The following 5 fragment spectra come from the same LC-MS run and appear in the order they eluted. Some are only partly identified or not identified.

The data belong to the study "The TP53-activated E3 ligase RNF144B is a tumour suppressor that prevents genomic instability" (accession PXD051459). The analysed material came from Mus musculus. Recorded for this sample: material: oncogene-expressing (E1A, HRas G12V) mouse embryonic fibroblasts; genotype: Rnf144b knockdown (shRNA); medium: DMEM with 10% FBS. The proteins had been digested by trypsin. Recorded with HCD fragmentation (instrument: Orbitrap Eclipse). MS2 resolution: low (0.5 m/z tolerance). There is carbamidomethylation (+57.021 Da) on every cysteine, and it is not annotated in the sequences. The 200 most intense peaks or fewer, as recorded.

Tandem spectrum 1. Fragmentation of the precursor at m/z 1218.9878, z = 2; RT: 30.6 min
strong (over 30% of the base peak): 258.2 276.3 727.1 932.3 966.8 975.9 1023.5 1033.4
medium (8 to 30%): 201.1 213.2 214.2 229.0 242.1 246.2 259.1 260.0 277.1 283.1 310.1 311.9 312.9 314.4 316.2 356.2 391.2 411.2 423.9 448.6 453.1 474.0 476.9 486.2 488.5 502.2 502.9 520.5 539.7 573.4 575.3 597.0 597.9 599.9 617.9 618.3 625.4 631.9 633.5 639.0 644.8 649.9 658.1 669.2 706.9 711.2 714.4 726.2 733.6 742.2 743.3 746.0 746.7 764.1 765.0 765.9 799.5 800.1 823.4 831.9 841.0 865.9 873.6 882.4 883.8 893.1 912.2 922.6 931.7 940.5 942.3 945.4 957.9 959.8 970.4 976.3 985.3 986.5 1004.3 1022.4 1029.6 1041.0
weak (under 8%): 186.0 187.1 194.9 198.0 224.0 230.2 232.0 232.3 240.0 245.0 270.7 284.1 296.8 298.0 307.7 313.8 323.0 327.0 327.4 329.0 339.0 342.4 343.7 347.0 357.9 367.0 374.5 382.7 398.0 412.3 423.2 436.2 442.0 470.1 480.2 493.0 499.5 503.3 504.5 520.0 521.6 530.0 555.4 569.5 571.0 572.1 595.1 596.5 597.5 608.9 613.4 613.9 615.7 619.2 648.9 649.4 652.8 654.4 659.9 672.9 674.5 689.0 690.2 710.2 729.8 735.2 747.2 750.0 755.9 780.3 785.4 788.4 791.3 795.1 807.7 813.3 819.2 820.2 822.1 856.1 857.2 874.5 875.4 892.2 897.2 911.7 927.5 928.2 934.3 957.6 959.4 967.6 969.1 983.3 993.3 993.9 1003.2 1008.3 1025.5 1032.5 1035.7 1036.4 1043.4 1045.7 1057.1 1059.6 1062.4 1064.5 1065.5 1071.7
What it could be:
#1 N(deam)GSLDSPGKQDAEDEEDEEDEK, 0.90
Bond coverage: 8 of 21
Protein match: Nuclear migration protein nudC (Nudc, O35685)
Location: 134-155
Ions assigned: 242.1 = b3-18, 258.2 = y2-18, 260.0 = b3, 276.3 = y2, 356.2 = b4-17, 391.2 = y3, 575.3 = b6, 649.4 = y5, 711.2 = b8-18, 727.1 = y12^2, 932.3 = y16^2, 975.9 = y17^2, 985.3 = b10, 1022.4 = y8

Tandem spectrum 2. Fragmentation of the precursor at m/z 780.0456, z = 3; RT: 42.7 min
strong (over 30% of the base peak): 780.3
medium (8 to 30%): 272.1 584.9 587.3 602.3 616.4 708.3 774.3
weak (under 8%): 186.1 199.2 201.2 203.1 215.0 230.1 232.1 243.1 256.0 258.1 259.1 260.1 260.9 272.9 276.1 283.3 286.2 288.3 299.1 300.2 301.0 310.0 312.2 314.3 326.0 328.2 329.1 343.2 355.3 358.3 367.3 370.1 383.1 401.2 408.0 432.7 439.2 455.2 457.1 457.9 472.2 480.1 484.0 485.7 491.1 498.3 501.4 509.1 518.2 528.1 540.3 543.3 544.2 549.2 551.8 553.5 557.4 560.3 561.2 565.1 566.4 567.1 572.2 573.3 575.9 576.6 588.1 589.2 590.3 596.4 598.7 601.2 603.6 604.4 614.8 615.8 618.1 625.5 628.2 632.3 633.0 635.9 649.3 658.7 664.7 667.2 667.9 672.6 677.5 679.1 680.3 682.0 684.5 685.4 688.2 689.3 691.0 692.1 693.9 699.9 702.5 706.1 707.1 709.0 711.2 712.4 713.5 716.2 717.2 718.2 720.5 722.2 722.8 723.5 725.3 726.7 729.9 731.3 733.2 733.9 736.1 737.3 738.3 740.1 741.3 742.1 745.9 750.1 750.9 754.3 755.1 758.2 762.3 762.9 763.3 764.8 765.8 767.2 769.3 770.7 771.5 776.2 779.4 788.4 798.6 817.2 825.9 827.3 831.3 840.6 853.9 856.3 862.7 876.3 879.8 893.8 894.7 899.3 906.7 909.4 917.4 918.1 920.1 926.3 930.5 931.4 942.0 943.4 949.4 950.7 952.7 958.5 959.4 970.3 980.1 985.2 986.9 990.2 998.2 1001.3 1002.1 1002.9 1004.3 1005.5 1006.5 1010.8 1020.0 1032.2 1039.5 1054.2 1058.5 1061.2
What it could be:
#1 DRTQIAICPN(deam)NHEVHIYEK, 0.65
#2 DRTQIAICPNN(deam)HEVHIYEK, 0.30
Ions assigned under the best match: 272.1 = b2, 343.2 = b6^2, 439.2 = y3, 584.9 = y9^2, 685.4 = b6, 689.3 = y5, 691.0 = y11^2, 770.7 = y12^2, 774.3 = parent-18^3, 798.6 = b7, 917.4 = y7, 958.5 = b8, 959.4 = b8+i, 1032.2 = b17^2

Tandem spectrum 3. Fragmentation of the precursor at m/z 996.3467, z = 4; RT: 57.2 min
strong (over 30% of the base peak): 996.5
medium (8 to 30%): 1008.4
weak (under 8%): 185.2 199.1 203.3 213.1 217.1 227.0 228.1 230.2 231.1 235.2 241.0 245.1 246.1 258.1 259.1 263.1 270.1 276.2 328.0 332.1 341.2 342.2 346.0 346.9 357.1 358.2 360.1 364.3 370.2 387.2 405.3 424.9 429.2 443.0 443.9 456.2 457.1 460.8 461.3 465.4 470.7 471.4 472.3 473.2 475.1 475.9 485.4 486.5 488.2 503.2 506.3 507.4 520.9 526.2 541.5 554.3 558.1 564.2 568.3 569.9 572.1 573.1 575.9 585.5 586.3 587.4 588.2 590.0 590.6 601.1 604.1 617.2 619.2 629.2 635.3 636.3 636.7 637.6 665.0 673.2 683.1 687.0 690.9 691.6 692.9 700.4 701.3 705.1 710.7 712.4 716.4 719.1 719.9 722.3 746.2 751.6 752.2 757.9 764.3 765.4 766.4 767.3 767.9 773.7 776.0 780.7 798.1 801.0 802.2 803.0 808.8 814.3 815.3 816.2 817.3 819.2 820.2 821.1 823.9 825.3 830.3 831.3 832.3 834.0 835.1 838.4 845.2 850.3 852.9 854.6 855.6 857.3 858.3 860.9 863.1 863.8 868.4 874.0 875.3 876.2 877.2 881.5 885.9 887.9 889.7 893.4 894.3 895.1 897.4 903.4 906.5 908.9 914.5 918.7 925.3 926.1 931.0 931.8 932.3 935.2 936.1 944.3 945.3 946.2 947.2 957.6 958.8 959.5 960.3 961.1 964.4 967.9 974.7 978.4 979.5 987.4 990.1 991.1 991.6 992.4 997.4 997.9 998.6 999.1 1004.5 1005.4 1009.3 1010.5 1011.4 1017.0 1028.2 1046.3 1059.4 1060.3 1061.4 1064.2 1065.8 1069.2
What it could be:
#1 VKLDEDDEDDDEDDEDDEDDDDDDFDEEETEEK picked at isotope +1, 0.99
Bond coverage: 15 of 32
Protein match: Nucleophosmin (Npm1, Q61937)
Location: 156-188
Ions assigned: 228.1 = b2, 276.2 = y2, 341.2 = b3, 387.2 = y3-18, 405.3 = y3, 456.2 = b4, 473.2 = b8^2, 488.2 = y4-18, 506.3 = y4, 507.4 = y4+i, 568.3 = b5-17, 635.3 = y5, 636.3 = y5+i, 700.4 = b6, 764.3 = y6, 765.4 = y6+i, 815.3 = b7, 893.4 = y7, 894.3 = y7+i, 944.3 = b8, 947.2 = b16^2, 1008.4 = y8, 1009.3 = y8+i, 1059.4 = b9, 1060.3 = b9+i

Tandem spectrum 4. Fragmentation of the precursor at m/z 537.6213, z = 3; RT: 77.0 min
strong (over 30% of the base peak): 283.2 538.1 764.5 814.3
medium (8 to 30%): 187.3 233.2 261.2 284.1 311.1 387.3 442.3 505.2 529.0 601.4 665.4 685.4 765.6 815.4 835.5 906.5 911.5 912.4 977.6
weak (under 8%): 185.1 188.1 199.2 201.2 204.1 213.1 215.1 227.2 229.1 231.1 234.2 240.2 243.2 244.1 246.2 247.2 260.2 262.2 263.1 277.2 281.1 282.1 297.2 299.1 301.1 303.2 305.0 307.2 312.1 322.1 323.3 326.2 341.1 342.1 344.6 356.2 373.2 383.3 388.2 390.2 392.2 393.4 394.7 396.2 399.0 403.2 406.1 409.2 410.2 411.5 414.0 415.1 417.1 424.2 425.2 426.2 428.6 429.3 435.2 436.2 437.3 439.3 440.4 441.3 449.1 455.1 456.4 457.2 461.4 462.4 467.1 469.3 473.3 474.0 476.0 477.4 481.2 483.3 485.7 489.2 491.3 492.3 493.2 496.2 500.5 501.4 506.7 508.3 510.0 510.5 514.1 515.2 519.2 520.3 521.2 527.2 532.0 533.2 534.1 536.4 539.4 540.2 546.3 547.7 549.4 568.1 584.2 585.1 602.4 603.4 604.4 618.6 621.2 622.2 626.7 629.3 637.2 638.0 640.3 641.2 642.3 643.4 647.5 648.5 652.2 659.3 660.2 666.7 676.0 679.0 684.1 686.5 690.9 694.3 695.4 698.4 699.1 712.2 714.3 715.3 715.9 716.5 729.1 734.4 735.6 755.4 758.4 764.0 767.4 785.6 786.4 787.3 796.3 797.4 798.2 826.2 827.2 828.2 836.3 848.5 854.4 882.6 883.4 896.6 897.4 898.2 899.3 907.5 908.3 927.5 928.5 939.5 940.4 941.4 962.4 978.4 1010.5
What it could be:
#1 GNENAN(deam)GAPAITLLVR, 0.25
#2 GN(deam)ENANGAPAITLLVR, 0.10
#3 GNEN(deam)ANGAPAITLLVR, 0.05
Ions assigned under the best match: 283.2 = b3-18, 301.1 = b3, 387.3 = y3, 388.2 = y3+i, 442.3 = y8^2, 500.5 = y4, 532.0 = parent-18^3, 601.4 = y5 or b6, 714.3 = y6, 715.3 = y6+i, 785.6 = y7, 897.4 = b10

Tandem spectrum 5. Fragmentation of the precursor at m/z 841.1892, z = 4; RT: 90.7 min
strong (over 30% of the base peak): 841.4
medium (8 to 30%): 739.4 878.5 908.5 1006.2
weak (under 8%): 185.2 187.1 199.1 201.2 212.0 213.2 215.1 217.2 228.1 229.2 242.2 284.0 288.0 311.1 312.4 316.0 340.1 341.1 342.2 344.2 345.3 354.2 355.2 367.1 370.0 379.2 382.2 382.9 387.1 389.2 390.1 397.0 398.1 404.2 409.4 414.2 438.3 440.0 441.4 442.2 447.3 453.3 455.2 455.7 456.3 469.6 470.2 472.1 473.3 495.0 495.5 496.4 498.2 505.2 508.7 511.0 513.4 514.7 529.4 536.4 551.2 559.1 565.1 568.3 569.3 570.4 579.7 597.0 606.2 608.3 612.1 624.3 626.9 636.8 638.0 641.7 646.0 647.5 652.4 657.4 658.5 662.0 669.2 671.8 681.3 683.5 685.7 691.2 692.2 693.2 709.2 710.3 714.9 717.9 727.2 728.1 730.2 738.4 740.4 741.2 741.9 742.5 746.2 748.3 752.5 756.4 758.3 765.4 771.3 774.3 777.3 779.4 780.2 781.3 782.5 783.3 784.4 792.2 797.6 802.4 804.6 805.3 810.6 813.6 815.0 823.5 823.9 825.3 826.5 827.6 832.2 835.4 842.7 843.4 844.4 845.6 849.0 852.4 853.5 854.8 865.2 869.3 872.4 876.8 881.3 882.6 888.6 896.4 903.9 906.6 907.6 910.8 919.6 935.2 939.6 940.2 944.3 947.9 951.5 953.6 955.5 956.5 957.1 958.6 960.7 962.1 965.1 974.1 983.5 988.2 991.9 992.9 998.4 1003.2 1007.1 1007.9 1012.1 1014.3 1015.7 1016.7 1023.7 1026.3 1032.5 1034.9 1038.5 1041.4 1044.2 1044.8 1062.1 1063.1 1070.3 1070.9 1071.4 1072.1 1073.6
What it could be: no confident match